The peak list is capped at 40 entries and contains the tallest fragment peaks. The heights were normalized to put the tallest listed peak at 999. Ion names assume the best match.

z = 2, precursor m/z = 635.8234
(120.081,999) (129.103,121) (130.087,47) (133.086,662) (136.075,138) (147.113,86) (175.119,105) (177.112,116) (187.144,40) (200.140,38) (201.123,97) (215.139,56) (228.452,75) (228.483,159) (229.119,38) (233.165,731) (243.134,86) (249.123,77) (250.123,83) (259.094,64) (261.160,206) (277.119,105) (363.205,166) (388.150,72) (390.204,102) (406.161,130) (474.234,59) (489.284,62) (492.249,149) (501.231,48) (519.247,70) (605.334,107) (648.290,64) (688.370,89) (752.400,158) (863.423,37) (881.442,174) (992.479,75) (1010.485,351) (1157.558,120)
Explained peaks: 147.11 = y(1) +K; 250.12 = y(2) +C; 363.21 = y(3) +L; 492.25 = y(4) +E; 605.33 = y(5) +L; 752.40 = y(6) +F; 881.44 = y(7) +E; 1010.49 = y(8) +E; 1157.56 = y(9) +F; 261.16 = b(2) +LF; 390.20 = b(3) +E; 519.25 = b(4) +E; 129.10 = y(1)-H2O; 130.09 = y(1)-NH3; 474.23 = y(4)-H2O; 863.42 = y(7)-H2O; 992.48 = y(8)-H2O; 501.23 = b(4)-H2O; 233.17 = a(2); 215.14 = int(LE-CO); 243.13 = int(LE); 249.12 = int(FE-CO); 259.09 = int(EE); 277.12 = int(FE); 388.15 = int(FEE-H2O); 406.16 = int(FEE); 120.08 = immonium F
Suggested sequence: LFEEFLELCK (prob. 0.99)
Chemical formula: C60H91N11O17S; Precursor error: +0.6 ppm; Share of listed intensity explained: 73%; Cleavages seen: 9 of 9; Protein match: Death domain-associated protein 6 (DAXX, Q9UER7); Residues: 66-75; Organism: Homo sapiens; Measured neutral mass: 1269.632 Da; Order not fixed by the main ion series: none

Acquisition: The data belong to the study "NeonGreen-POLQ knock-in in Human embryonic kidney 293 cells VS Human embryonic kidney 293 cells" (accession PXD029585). The sample comes from Homo sapiens. Experimental condition: strain: HEK-293T; material: nuclear extract; extract: mNeonGreen-Trap immunoprecipitation. For digestion, trypsin was used. Setup: Orbitrap Exploris 480, HCD.